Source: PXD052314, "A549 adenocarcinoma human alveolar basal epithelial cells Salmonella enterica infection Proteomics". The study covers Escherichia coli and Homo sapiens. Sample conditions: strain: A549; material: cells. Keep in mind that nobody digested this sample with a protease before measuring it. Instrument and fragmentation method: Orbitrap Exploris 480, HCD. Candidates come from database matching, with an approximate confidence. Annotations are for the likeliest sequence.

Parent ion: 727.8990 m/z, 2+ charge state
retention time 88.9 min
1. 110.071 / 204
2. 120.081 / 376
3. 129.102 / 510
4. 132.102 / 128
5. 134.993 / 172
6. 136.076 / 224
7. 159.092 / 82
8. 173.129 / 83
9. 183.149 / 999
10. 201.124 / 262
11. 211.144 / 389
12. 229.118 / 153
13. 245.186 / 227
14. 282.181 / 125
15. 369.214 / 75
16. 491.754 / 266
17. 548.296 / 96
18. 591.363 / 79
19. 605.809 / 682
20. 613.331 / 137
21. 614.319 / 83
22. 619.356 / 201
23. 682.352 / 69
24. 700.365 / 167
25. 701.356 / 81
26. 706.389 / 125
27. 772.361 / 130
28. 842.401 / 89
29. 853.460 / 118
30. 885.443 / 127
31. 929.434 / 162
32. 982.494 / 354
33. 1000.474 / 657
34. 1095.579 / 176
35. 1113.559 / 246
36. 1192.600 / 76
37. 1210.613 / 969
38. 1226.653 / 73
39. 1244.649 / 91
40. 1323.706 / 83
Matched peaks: y1 +L at 132.102, y2 +L at 245.186, y11 at 1244.649, b2 +PI at 211.144, b3 +A at 282.181, b4 +S at 369.214, b6 +IH at 619.356, b7 +S at 706.389, b8 +F at 853.460, b9 +E at 982.494, b9 2+ at 491.754, b10 +L at 1095.579, b10 2+ at 548.296, b11 +D at 1210.613, b11 2+ at 605.809, b12 +L at 1323.706, y11-H2O at 1226.653, b11-H2O at 1192.600, a2 at 183.149, a6 at 591.363, internal SI-CO at 173.129, internal SI at 201.124, internal LD at 229.118, Imm-H at 110.071, Imm-F at 120.081
Matches:
#1 PIASIHSFELDLL, 99%
Mods: none; Formula: C68H107N15O20; Calculated mass: 1453.7817 Da; Error: +1.2 ppm; Share of listed intensity explained: 69%; Organism: Homo sapiens; Observed mass: 1453.783 Da; Order not shown by the fragments: P1-I2, I5-H6